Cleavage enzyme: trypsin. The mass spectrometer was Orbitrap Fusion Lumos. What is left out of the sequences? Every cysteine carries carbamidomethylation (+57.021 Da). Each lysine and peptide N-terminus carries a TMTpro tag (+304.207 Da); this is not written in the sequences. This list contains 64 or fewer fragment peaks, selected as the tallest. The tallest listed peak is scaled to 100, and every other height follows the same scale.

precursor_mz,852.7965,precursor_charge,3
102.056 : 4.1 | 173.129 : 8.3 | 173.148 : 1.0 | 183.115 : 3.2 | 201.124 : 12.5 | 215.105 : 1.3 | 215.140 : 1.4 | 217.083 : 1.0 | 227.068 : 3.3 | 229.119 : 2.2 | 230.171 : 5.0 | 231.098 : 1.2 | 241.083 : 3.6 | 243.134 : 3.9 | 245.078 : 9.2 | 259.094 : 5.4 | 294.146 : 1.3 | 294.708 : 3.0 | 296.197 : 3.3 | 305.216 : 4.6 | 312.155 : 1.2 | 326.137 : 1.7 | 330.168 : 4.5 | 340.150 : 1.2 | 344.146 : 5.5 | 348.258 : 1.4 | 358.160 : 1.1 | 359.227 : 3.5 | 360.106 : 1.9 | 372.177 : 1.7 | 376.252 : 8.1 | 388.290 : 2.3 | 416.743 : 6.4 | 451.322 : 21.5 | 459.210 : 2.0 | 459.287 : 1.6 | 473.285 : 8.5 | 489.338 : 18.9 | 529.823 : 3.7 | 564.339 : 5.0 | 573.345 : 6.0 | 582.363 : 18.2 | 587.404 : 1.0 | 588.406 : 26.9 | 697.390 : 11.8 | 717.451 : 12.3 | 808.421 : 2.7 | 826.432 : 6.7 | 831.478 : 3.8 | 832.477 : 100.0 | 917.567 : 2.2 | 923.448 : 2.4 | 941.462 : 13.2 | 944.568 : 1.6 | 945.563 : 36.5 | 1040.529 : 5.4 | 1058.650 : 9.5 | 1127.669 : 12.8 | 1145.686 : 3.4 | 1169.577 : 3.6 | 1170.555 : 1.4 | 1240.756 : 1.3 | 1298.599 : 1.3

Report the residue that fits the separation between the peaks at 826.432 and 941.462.
Observed difference: 115.030. Matching residue: aspartate (D). Residue mass: 115.027.

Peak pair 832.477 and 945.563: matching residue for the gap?
With a residue mass of 113.084, leucine or isoleucine (L/I) matches the gap of 113.086.

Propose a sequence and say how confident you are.
ALVEDIISLEEVDEDMK (firm)

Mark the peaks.
y1 at 451.32; y2 at 582.36; y3 at 697.39; y4 at 826.43; y5 at 941.46; y6 at 1040.53; y7 at 1169.58; b1 at 376.25; b2 at 489.34; b3 at 588.41; b4 at 717.45; b5 at 832.48; b6 at 945.56; b7 at 1058.65; b8 at 1145.69; y4-H2O at 808.42; y5-H2O at 923.45; b8-H2O at 1127.67; b9-H2O at 1240.76; a1 at 348.26; a6 at 917.57; int IS-CO at 173.13; int IS-H2O at 183.12; int IS at 201.12; int VD at 215.11; int LE-CO at 215.14; int ED-CO at 217.08; int ED-H2O at 227.07; int VE at 229.12; int EE-CO at 231.10; int EE-H2O at 241.08; int LE at 243.13; int ED at 245.08; int EE at 259.09; int SLE-H2O at 312.16; int VED-H2O at 326.14; int SLE at 330.17; int EDI-H2O at 340.15; int VED at 344.15; int EDI at 358.16; int DED at 360.11; int LEE at 372.18; int SLEE at 459.21; immonium E at 102.06; whole tag at 305.22

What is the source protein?
Ribosome-recycling factor, mitochondrial (Mrrf, Q9D6S7), residues 77 to 93.

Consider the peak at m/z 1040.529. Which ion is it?
m/z 1040.529 corresponds to y6, i.e. the last 6 residues (VDEDMK), charge 1+.

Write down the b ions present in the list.
b1, b2, b3, b4, b5, b6, b7 and b8.

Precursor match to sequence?
From the calculated m/z, 852.7919, an error of +5.4 ppm follows.